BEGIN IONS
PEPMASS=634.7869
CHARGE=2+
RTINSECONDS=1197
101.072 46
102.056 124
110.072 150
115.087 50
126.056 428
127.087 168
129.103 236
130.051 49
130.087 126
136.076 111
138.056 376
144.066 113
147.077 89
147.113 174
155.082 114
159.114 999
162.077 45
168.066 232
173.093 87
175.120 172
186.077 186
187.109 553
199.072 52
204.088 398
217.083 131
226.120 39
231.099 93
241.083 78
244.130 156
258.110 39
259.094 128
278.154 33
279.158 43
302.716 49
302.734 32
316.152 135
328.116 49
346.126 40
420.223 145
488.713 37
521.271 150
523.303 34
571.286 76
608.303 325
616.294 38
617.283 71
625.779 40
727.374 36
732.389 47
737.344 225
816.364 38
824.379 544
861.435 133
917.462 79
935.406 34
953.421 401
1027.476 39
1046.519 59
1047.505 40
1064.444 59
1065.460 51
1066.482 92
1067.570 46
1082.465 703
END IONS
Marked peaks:
175.12,y1 +R
420.22,y4 +SSA
521.27,y5 +T
608.30,y6 +S
737.34,y7 +E
824.38,y8 +S
953.42,y9 +E
1082.47,y10 +E
187.11,b2 +SV
316.15,b3 +E
935.41,y9-H2O
159.11,a2
625.78,parent-H2O++
199.07,internal ES-H2O
217.08,internal ES
231.10,internal EE-CO
241.08,internal EE-H2O
259.09,internal EE
328.12,internal EES-H2O
346.13,internal EES
102.06,imm E
Interpretation: SVEESESTSSAR (99%)
Molecular formula: C48H81N15O25; Monoisotopic mass: 1267.5528 Da; Precursor error: +5.1 ppm; Intensity explained: 53%; Protein: Lipopolysaccharide-responsive and beige-like anchor protein (LRBA, P50851); Position in protein: 1590-1601; Protein's organism: Homo sapiens; Measured neutral mass: 1267.559 Da

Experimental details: Sample: Homo sapiens. Recorded for this sample: material: saliva; clinical group: healthy; fraction: 4. Peptides were fragmented with HCD.